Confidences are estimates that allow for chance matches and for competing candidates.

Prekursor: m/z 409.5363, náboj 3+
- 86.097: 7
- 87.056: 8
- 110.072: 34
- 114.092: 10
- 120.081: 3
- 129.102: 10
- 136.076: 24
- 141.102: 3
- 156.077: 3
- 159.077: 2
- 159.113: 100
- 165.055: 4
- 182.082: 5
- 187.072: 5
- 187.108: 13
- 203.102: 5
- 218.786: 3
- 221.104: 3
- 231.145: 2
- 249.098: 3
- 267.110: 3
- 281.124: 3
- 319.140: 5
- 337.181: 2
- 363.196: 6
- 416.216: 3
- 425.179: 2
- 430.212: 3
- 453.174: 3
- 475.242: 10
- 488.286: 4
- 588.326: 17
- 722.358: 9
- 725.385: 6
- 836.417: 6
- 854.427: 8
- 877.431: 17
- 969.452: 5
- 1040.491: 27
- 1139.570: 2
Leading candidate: SVADEHLRHY
Confidence: 99%
Modified residues: none
Chemical formula: C53H79N17O17
Theoretical neutral mass: 1225.5840 Da
Precursor error: +2.5 ppm
From protein: Protein tweety homolog 2 (TTYH2, Q9BSA4)
Taxon: Homo sapiens
Neutral mass: 1225.587 Da
Order not shown by the fragments: none
Peak assignments: 182.08 [y1] | 319.14 [y2] | 475.24 [y3] | 588.33 [y4] | 725.39 [y5] | 363.20 [y5(2+)] | 854.43 [y6] | 969.45 [y7] | 1040.49 [y8] | 1139.57 [y9] | 187.11 [b2] | 836.42 [y6-18] | 159.11 [a2] | 159.08 [AD-28 internal] | 187.07 [AD internal] | 249.10 [EH-18 internal] | 267.11 [EH internal] | 453.17 [ADEH internal] | 86.10 [L/I immonium] | 110.07 [H immonium] | 136.08 [Y immonium]

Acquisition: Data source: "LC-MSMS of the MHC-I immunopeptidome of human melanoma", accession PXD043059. Taxon: Homo sapiens. Sample conditions: extract: MHC class I immunoprecipitated peptides. Which protease was used? None; the peptides were measured undigested. The experiment used orbitrap as its mass spectrometer.